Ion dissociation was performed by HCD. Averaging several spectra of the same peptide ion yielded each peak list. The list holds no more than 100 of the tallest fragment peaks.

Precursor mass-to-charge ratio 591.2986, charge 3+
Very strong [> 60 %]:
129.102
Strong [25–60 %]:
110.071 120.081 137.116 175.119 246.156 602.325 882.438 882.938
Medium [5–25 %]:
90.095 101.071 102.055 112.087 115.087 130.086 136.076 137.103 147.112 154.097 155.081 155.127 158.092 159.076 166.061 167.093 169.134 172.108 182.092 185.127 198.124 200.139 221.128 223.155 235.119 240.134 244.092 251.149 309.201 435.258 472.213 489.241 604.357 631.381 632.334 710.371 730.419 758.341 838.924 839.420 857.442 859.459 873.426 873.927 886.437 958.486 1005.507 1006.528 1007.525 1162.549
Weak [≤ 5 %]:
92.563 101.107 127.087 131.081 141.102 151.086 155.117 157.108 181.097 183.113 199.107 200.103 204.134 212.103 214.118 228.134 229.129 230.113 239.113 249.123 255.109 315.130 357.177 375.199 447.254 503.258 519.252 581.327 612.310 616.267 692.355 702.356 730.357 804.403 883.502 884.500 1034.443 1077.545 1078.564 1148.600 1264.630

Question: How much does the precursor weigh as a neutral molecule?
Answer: The m/z less the proton mass (1.00728), all multiplied by 3, is 1770.874 Da.

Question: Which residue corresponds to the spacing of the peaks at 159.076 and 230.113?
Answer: Observed difference: 71.037. Matching residue: alanine (A). Residue mass: 71.037.

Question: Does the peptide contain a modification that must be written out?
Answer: Yes. What should be reported: a heavy SILAC label on K11.

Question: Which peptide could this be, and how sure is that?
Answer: SAADRDAAFEK(+8.01)INEAR
Match confidence: near certain
Alternatives: none

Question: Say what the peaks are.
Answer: 246.156 -> y2 | 120.081 -> imm. F | 602.325 -> y5 | 175.119 -> y1 | 489.241 -> y4 | 158.092 -> y1-NH3 | 472.213 -> y4-NH3 | 886.437 -> prec^2 | 112.087 -> imm. R-NH3 | 102.055 -> imm. E | 758.341 -> b8 | 159.076 -> b2 | 229.129 -> y2-NH3 | 357.177 -> int(INE) | 616.267 -> b6 | 131.081 -> a2 | 375.199 -> y3 | 157.108 -> y1-H2O | 730.357 -> a8 | 230.113 -> b3 | 315.130 -> int(NEA) | 212.103 -> b3-H2O | 1034.443 -> b10

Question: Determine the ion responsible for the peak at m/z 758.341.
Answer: That peak, m/z 758.341, is b8: the first 8 residues (SAADRDAA), charge 1+.

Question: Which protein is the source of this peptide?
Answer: Outer membrane protein TolC (tolC, P02930), residues 42 to 57.

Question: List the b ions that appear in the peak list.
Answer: b2, b3, b6, b8 and b10.

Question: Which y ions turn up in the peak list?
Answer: y1, y2, y3, y4 and y5.